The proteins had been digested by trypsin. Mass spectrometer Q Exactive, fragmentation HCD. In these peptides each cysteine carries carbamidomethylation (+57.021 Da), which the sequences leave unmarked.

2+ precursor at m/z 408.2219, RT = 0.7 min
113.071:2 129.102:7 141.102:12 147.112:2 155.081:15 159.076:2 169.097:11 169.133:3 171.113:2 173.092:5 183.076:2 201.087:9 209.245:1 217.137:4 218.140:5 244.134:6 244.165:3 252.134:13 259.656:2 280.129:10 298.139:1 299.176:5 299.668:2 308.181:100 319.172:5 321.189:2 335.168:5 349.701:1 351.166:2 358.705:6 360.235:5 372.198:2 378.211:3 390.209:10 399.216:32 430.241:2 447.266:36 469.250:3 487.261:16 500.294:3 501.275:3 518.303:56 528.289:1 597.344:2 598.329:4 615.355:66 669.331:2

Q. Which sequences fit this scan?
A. (ac)-GTPASGRK [secure]

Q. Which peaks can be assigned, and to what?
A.
y1-H2O: 129.102
int. PA-CO: 141.102
y1: 147.112
int. AS: 159.076
int. PA: 169.097
a2: 173.092
b2-H2O: 183.076
b2: 201.087
y5++: 259.656
b3-H2O: 280.129
b3: 298.139
y6-H2O++: 299.176
y6-NH3++: 299.668
y6++: 308.181
b7++: 335.168
y7-H2O++: 349.701
b4-H2O: 351.166
y7++: 358.705
y3: 360.235
int. ASGR: 372.198
precursor-H2O++: 399.216
y4-NH3: 430.241
y4: 447.266
int. PASGR: 469.250
y5-H2O: 500.294
y5-NH3: 501.275
y5: 518.303
y6-H2O: 597.344
y6-NH3: 598.329
y6: 615.355
b7: 669.331

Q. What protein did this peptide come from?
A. Leucine-rich repeat flightless-interacting protein 2 (LRRFIP2, Q9Y608), residues 2 to 9.

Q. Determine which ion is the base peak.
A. m/z 308.181 represents y6++, namely the last 6 residues (PASGRK), charge 2+.

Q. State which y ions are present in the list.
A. y1, y3, y4, y5, y6 and y7.

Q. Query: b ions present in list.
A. b2, b3 and b7.